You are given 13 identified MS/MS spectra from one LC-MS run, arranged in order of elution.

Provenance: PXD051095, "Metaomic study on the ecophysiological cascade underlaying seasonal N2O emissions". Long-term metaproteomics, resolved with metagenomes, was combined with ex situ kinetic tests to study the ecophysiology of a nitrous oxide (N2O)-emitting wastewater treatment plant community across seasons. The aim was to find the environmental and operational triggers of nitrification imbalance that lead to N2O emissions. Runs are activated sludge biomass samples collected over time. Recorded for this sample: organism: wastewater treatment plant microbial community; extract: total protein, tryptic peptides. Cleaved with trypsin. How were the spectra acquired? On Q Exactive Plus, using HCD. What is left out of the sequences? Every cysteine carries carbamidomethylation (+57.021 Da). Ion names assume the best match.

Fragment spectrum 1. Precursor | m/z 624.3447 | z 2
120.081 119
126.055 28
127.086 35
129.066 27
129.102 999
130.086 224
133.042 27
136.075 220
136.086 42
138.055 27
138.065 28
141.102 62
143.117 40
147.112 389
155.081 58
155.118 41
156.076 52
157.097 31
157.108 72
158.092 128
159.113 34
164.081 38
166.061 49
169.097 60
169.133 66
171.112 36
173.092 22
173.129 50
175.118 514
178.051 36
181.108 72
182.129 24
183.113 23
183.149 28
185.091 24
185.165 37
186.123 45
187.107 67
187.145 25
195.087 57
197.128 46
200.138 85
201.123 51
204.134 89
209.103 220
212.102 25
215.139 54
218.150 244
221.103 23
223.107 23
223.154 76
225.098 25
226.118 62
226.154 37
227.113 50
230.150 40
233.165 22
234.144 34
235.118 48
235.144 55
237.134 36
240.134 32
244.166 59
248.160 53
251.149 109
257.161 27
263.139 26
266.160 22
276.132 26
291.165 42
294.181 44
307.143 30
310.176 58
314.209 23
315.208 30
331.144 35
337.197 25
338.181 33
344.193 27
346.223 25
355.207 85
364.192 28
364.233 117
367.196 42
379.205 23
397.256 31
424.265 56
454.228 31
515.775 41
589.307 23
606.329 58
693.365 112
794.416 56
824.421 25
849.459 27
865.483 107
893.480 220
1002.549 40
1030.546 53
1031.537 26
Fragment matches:
147.112  y(1)+ +K
218.150  y(2)+ +A
355.207  y(3)+ +H
364.192  y(7)++
824.421  y(8)+ +P
169.097  b(2)+ +AP
424.265  b(4)+ +VR
693.365  b(7)+ +PGD
794.416  b(8)+ +T
893.480  b(9)+ +V
1030.546  b(10)+ +H
515.775  b(10)++
129.102  y(1)-H2O+
130.086  y(1)-NH3+
200.138  y(2)-H2O+
201.123  y(2)-NH3+
337.197  y(3)-H2O+
338.181  y(3)-NH3+
141.102  a(2)+
865.483  a(9)+
1002.549  a(10)+
Candidate: APVRPGDTVHAK
Reliability: 98%
Protein match: MaoC family dehydratase (E4Q23_06875, A0ABX1TW70) | Residues the ladder does not order: A1-P2, V3-R4, G6-D7

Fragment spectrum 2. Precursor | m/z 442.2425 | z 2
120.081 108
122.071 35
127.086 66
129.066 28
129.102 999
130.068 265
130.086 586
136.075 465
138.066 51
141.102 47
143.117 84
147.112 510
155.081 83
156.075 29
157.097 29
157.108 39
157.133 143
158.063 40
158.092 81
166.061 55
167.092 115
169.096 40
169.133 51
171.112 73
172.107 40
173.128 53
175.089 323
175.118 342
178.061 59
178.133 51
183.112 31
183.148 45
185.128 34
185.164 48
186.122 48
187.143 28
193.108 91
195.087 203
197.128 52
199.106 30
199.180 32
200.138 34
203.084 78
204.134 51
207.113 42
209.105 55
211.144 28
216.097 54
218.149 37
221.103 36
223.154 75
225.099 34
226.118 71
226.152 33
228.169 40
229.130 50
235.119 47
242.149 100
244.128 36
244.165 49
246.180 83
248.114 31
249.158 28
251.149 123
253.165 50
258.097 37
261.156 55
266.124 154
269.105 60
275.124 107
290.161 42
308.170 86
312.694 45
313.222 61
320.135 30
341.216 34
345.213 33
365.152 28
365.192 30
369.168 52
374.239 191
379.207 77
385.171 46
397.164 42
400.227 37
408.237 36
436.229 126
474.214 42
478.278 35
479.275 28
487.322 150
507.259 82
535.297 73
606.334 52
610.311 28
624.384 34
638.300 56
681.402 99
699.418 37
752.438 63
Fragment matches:
147.112  y(1)+ +K
246.180  y(2)+ +V
374.239  y(4)+ +GA
487.322  y(5)+ +L
244.165  y(5)++
624.384  y(6)+ +H
312.694  y(6)++
681.402  y(7)+ +G
752.438  y(8)+ +A
203.084  b(2)+ +MA
397.164  b(4)+ +GH
638.300  b(7)+ +LGA
129.102  y(1)-H2O+
130.086  y(1)-NH3+
228.169  y(2)-H2O+
175.089  a(2)+
369.168  a(4)+
610.311  a(7)+
242.149  int LGA
266.124  int AGH
308.170  int GHL
341.216  int LGAV
365.192  int GHLG
379.207  int AGHL
Candidate: MAGHLGAVK
Reliability: 99%
Protein match: Large ribosomal subunit protein uL3 (rplC, A0A084Y6J1) | Residues the ladder does not order: G6-A7

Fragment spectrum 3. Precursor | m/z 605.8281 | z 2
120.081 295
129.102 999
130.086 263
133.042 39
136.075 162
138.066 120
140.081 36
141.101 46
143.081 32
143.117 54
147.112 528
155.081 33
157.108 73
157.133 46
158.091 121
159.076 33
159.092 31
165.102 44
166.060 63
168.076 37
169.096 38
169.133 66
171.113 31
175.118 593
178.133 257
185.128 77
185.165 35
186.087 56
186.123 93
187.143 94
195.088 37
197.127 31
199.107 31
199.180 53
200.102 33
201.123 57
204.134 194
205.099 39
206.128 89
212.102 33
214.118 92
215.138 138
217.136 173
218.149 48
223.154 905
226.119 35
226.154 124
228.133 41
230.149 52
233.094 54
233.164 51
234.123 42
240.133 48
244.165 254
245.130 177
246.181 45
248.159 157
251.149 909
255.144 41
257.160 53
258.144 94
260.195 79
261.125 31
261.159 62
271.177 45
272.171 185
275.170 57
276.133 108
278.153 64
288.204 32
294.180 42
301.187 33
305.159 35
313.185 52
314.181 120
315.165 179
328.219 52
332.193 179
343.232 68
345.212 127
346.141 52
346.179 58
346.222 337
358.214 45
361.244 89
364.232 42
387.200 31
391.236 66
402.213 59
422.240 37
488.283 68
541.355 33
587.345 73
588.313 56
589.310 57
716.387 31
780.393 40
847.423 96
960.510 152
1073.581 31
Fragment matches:
147.112  y(1)+ +K
204.134  y(2)+ +G
332.193  y(3)+ +Q
488.283  y(5)+ +GV
847.423  y(9)+
960.510  y(10)+ +L
1073.581  y(11)+ +L
251.149  b(2)+ +HL
364.232  b(3)+ +L
780.393  b(8)+
129.102  y(1)-H2O+
130.086  y(1)-NH3+
186.123  y(2)-H2O+
314.181  y(3)-H2O+
315.165  y(3)-NH3+
346.222  b(3)-H2O+
223.154  a(2)+
Candidate: HLLGTSNGVQGK
Reliability: 99%
Residues the ladder does not order: G4-N7

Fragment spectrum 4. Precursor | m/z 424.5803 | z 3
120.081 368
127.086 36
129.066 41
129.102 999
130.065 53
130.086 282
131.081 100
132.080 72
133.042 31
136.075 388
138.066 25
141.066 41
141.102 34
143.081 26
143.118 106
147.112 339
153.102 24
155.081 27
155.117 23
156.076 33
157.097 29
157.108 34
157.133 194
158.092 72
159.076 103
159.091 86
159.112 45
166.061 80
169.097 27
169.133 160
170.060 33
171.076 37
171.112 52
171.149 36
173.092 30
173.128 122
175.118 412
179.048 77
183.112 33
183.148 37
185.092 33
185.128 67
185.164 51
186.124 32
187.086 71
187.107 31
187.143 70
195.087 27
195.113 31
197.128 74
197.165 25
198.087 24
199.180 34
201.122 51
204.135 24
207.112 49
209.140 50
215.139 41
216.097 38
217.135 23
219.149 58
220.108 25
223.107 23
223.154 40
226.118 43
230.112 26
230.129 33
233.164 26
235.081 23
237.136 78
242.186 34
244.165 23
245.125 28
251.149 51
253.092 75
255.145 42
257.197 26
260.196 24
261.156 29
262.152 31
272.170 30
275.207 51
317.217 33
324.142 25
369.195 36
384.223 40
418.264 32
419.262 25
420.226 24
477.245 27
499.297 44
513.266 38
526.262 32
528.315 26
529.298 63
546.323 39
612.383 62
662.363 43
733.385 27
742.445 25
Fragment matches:
147.112  y(1)+ +K
260.196  y(2)+ +L
317.217  y(3)+ +G
159.112  y(3)++
418.264  y(4)+ +T
546.323  y(5)+ +Q
742.445  y(7)+ +PV
129.102  y(1)-H2O+
130.086  y(1)-NH3+
242.186  y(2)-H2O+
201.122  y(4)-NH3++
528.315  y(5)-H2O+
529.298  y(5)-NH3+
384.223  b(4)-H2O+
513.266  b(5)-NH3+
Candidate: KSVSQPVQTGLK
Reliability: 90%
Protein match: ATP synthase subunit alpha (atpA, A0A5S4ENN9) | Residues the ladder does not order: K1-Q5, P6-V7

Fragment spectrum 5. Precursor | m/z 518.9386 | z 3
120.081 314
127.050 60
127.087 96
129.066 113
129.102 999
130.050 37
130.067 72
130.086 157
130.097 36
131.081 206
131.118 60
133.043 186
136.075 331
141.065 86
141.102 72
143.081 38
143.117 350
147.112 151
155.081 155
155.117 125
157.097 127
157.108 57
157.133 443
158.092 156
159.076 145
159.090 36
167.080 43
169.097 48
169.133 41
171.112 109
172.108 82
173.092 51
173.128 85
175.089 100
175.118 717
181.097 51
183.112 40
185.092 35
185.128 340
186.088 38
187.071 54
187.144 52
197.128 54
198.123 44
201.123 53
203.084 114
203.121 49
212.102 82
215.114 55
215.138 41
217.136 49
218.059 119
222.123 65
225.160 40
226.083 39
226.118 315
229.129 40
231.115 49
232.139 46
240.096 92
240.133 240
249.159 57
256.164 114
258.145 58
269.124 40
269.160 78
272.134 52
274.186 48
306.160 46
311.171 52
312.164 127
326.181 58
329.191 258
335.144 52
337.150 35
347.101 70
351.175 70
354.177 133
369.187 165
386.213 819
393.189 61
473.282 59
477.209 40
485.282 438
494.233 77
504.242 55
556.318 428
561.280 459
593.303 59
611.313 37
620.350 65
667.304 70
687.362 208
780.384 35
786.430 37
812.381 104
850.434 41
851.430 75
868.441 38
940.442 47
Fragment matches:
175.118  y(1)+ +R
232.139  y(2)+ +G
329.191  y(3)+ +P
386.213  y(4)+ +G
485.282  y(5)+ +V
556.318  y(6)+ +A
687.362  y(7)+ +M
786.430  y(8)+ +V
258.145  b(2)+ +EK
611.313  b(5)+ +PQQ
306.160  b(5)++
868.441  b(8)+ +GTV
157.108  y(1)-H2O+
158.092  y(1)-NH3+
215.114  y(2)-NH3+
312.164  y(3)-NH3+
369.187  y(4)-NH3+
240.133  b(2)-H2O+
169.097  b(3)-H2O++
593.303  b(5)-H2O+
850.434  b(8)-H2O+
851.430  b(8)-NH3+
212.102  int GPG
311.171  int VGPG
354.177  int PQQ
Candidate: EKPQQGTVMAVGPGR
Reliability: 99%
Protein match: Co-chaperonin GroES (groES, R4YWT4) | Residues the ladder does not order: E1-K2, P3-Q5, G6-T7

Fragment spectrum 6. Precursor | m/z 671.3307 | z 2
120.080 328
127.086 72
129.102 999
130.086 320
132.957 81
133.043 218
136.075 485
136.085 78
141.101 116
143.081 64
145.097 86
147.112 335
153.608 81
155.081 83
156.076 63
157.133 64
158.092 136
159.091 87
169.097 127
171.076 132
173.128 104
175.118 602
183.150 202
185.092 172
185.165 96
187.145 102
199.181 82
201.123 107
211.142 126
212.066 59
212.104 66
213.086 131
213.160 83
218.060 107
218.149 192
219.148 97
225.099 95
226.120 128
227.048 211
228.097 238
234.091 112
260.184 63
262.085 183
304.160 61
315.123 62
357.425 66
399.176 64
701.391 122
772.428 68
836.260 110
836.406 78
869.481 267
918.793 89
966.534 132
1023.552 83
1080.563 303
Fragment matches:
175.118  y(1)+ +R
304.160  y(2)+ +E
701.391  y(6)+
772.428  y(7)+ +A
869.481  y(8)+ +P
966.534  y(9)+ +P
1023.552  y(10)+ +G
262.085  b(2)+ +TC
158.092  y(1)-NH3+
234.091  a(2)+
212.104  int GGP
226.120  int PAG
133.043  Imm-C(cam)
Candidate: TCGGPPAGIQVER
Reliability: 99%
Protein match: Ribulose bisphosphate carboxylase large chain (cbbL, A0A285BXG8) | Residues the ladder does not order: T1-C2, G8-V11

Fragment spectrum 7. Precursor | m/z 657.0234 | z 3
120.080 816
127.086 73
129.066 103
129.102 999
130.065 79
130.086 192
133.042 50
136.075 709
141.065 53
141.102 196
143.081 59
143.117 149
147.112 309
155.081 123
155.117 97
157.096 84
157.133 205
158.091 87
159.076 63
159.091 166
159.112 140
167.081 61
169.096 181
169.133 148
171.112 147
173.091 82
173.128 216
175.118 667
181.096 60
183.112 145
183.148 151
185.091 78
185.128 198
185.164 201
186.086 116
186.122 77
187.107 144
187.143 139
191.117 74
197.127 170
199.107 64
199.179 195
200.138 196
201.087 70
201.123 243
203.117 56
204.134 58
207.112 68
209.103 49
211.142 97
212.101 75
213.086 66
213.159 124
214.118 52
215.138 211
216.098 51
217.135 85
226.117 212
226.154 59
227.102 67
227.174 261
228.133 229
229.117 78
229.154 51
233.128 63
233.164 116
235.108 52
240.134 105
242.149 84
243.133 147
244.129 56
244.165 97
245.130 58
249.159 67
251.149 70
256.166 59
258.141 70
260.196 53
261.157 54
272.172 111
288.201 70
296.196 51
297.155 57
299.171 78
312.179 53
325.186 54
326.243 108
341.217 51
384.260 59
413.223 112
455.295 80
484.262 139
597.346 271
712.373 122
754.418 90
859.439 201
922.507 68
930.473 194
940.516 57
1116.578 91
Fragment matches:
175.118  y(1)+ +R
312.179  y(2)+ +H
413.223  y(3)+ +T
484.262  y(4)+ +A
597.346  y(5)+ +L
712.373  y(6)+ +D
859.439  y(7)+ +F
930.473  y(8)+ +A
1116.578  y(10)+ +SV
200.138  b(2)+ +KA
384.260  b(4)+ +LA
455.295  b(5)+ +A
754.418  b(9)+
940.516  b(11)+ +VS
158.091  y(1)-NH3+
183.112  b(2)-NH3+
296.196  b(3)-NH3+
922.507  b(11)-H2O+
186.086  int AGG
226.117  int GVS-H2O
244.129  int GVS
256.166  int ALA
120.080  Imm-F
Candidate: KALAAGGQGVSVAFDLATHR
Reliability: 99%
Residues the ladder does not order: K1-A2, L3-A4, G6-G9

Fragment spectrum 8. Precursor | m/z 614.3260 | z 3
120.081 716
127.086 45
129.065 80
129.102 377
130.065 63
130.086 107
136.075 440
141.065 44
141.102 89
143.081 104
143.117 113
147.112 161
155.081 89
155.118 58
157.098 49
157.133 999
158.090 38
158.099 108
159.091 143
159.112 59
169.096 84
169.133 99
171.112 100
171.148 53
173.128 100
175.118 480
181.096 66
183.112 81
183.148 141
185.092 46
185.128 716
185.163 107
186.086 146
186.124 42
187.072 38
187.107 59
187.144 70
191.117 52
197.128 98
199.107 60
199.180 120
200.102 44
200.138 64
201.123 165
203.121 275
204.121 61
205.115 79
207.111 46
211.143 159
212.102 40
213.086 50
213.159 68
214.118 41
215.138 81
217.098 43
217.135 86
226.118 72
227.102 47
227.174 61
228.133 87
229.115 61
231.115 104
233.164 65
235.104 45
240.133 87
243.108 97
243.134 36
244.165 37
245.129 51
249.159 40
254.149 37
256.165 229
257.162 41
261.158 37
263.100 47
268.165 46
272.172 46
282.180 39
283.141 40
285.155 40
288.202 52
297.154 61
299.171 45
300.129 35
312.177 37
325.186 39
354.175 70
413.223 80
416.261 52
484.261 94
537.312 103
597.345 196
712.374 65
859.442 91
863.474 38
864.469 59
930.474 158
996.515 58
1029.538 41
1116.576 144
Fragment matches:
175.118  y(1)+ +R
312.177  y(2)+ +H
413.223  y(3)+ +T
484.261  y(4)+ +A
597.345  y(5)+ +L
712.374  y(6)+ +D
859.442  y(7)+ +F
930.474  y(8)+ +A
1029.538  y(9)+ +V
1116.576  y(10)+ +S
185.128  b(2)+ +AL
256.165  b(3)+ +A
158.090  y(1)-NH3+
157.133  a(2)+
186.086  int AGG
200.102  int AAG
243.108  int GGQ
285.155  int QGV
300.129  int GGQG
120.081  Imm-F
Candidate: ALAAGGQGVSVAFDLATHR
Reliability: 99%
Residues the ladder does not order: A1-L2, A4-V9

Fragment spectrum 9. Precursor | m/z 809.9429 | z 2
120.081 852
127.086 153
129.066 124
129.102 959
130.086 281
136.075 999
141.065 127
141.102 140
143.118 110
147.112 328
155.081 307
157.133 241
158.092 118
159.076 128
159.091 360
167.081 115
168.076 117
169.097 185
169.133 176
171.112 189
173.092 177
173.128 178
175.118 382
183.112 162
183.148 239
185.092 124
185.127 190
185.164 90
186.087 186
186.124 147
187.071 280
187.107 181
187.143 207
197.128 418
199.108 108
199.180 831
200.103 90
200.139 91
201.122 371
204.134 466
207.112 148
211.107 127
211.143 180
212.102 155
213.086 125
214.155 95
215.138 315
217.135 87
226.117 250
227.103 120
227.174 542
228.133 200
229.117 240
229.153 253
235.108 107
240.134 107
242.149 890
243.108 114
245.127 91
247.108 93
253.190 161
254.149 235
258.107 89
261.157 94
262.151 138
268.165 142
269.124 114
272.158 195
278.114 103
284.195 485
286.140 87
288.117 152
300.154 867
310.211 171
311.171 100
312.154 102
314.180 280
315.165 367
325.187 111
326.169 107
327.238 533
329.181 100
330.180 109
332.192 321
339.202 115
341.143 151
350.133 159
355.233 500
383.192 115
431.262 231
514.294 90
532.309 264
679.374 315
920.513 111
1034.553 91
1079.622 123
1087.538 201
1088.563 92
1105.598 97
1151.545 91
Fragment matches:
147.112  y(1)+ +K
204.134  y(2)+ +G
332.192  y(3)+ +Q
431.262  y(4)+ +V
532.309  y(5)+ +T
679.374  y(6)+ +F
920.513  y(9)+ +GAI
1034.553  y(10)+ +N
1105.598  y(11)+ +A
187.071  b(2)+ +AD
300.154  b(3)+ +L
129.102  y(1)-H2O+
130.086  y(1)-NH3+
186.124  y(2)-H2O+
187.107  y(2)-NH3+
314.180  y(3)-H2O+
315.165  y(3)-NH3+
1088.563  y(11)-NH3+
159.076  a(2)+
272.158  a(3)+
242.149  int GAI
243.108  int ANG
311.171  int TVQ-H2O
329.181  int TVQ
120.081  Imm-F
Candidate: ADLLTANGAIFTVQGK
Reliability: 99%
Residues the ladder does not order: A1-D2, L4-T5, G8-I10

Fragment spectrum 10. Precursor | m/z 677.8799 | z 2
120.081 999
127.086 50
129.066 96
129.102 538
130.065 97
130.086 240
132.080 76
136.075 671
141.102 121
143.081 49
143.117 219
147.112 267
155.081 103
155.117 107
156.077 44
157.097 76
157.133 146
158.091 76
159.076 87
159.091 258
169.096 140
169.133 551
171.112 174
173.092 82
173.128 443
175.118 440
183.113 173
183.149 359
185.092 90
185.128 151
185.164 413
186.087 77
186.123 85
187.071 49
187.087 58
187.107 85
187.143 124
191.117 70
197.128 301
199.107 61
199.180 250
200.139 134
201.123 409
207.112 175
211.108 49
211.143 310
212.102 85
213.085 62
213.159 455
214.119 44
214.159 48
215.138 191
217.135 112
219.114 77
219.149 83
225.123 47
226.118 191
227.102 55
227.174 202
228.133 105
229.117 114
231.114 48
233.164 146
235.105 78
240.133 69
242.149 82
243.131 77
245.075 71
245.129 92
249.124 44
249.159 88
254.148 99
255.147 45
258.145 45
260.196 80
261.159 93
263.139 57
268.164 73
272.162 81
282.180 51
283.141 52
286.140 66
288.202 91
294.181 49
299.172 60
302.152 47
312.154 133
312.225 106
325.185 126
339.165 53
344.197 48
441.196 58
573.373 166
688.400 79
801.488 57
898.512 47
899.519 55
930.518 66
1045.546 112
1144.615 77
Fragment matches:
175.118  y(1)+ +R
288.202  y(2)+ +L
573.373  y(5)+ +LAT
688.400  y(6)+ +D
801.488  y(7)+ +I
930.518  y(8)+ +E
1045.546  y(9)+ +D
1144.615  y(10)+ +V
211.143  b(2)+ +LP
158.091  y(1)-NH3+
183.149  a(2)+
Candidate: LPVDEIDLATLR
Reliability: 90%
Protein match: Large ribosomal subunit protein uL15 (rplO, A0ABX1TZK8) | Residues the ladder does not order: L1-P2, L8-T10

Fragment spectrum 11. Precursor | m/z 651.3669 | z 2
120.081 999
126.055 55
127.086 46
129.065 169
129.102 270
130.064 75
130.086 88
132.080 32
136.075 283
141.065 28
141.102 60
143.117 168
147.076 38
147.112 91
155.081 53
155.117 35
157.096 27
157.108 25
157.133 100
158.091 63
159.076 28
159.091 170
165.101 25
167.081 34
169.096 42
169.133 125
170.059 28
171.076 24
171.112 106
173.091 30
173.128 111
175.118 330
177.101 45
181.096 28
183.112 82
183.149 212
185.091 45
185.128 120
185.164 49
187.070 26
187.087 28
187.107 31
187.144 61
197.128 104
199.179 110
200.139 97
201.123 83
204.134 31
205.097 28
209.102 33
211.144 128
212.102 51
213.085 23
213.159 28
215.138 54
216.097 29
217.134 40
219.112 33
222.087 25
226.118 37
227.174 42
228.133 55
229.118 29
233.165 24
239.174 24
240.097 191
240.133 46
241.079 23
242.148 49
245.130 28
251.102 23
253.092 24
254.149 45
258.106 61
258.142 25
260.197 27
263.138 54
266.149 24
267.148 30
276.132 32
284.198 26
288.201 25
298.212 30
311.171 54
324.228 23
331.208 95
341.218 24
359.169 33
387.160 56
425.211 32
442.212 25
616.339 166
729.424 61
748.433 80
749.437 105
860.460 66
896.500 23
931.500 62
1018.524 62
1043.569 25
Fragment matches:
175.118  y(1)+ +R
331.208  y(3)+ +GV
616.339  y(6)+ +GVE
729.424  y(7)+ +L
860.460  y(8)+ +M
931.500  y(9)+ +A
1018.524  y(10)+ +S
171.112  b(2)+ +GL
284.198  b(3)+ +L
157.108  y(1)-H2O+
158.091  y(1)-NH3+
143.117  a(2)+
Candidate: GLLSAMLGVEGVR
Reliability: 99%
Protein match: Leucine-, isoleucine-, valine-, threonine-, and alanine-binding protein (ACCUM_1548, A0A5S4EGQ2) | Residues the ladder does not order: G1-L2, G8-E10, G11-V12

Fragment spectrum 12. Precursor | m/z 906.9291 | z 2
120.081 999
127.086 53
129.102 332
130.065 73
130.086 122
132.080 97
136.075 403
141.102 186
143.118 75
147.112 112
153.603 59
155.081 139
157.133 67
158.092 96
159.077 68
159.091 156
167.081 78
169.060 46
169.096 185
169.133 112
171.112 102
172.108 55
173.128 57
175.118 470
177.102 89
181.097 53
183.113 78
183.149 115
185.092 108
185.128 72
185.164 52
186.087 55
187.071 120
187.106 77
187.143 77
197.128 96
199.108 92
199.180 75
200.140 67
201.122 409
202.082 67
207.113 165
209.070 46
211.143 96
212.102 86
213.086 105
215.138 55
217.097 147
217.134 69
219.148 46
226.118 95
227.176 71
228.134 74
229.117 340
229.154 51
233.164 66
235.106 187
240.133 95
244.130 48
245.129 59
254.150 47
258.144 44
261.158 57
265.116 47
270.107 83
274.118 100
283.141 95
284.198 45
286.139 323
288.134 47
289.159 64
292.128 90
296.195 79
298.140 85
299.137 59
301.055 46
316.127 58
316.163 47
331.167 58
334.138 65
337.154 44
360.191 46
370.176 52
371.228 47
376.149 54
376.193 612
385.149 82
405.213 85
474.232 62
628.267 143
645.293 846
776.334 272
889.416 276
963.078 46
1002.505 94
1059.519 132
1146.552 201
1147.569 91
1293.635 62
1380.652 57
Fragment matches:
175.118  y(1)+ +R
289.159  y(2)+ +N
376.193  y(3)+ +S
645.293  y(6)+ +PGD
1146.552  y(11)+
1380.652  y(13)+ +SF
229.117  b(2)+ +VE
286.139  b(3)+ +G
158.092  y(1)-NH3+
628.267  y(6)-NH3+
201.122  a(2)+
258.144  a(3)+
270.107  int PGD
274.118  int GFS-H2O
284.198  int GIL
292.128  int GFS
316.127  int EGF-H2O
334.138  int EGF
120.081  Imm-F
Candidate: VEGFSFAGILM[+15.9949]PGDSNR
Reliability: 99%
Residues the ladder does not order: V1-E2, S5-F6, A7-M11, P12-D14

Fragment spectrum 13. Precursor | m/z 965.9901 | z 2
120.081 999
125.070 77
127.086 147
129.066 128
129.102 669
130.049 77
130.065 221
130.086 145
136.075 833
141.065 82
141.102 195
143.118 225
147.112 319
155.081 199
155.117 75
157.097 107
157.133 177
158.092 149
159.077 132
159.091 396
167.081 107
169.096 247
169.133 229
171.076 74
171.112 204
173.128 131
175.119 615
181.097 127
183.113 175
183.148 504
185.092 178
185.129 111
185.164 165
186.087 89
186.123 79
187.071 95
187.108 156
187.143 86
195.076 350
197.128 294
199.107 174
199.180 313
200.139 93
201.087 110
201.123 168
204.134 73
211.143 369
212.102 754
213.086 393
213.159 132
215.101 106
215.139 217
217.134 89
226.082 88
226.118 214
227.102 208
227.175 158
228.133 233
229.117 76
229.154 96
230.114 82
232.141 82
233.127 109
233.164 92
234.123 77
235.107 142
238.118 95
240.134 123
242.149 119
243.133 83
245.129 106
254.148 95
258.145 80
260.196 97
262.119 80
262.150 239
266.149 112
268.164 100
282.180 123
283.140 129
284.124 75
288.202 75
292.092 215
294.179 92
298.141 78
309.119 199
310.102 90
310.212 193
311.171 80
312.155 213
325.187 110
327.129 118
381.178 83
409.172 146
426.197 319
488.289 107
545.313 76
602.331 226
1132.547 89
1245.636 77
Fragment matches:
147.112  y(1)+ +K
260.196  y(2)+ +L
488.289  y(4)+ +PM
545.313  y(5)+ +G
602.331  y(6)+ +G
1132.547  y(12)+
1245.636  y(13)+ +L
212.102  b(2)+ +NP
327.129  b(3)+ +D
426.197  b(4)+ +V
129.102  y(1)-H2O+
130.086  y(1)-NH3+
195.076  b(2)-NH3+
309.119  b(3)-H2O+
310.102  b(3)-NH3+
409.172  b(4)-NH3+
228.133  int LGG
311.171  int VGGP
312.155  int PDV
120.081  Imm-F
Candidate: NPDVIFLGGMDAVGGPMLK
Reliability: 99%
Residues the ladder does not order: N1-P2, I5-F6, G8-V13, P16-M17